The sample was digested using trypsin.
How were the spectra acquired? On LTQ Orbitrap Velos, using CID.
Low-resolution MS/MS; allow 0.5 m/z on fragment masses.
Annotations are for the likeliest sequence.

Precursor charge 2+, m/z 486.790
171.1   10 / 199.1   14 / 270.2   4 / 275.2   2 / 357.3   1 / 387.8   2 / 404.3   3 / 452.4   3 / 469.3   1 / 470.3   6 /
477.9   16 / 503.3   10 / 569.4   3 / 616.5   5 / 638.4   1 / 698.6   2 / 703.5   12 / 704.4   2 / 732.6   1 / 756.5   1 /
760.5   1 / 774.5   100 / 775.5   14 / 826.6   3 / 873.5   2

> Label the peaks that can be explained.
a2 at 171.1, b2 at 199.1, b3 at 270.2, y7(2+) at 387.8, b5-H2O at 452.4, b5 at 470.3, parent-H2O(2+) at 477.9, y4 at 503.3, y5 at 616.5, y6 at 703.5, y6 iso1 at 704.4, y7-H2O at 756.5, y7 at 774.5, y7 iso1 at 775.5, b8 at 826.6

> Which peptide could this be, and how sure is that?
TPASLKIDK - confident

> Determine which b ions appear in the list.
b2, b3, b5 and b8.

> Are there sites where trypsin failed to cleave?
1, on the C-terminal side of K6.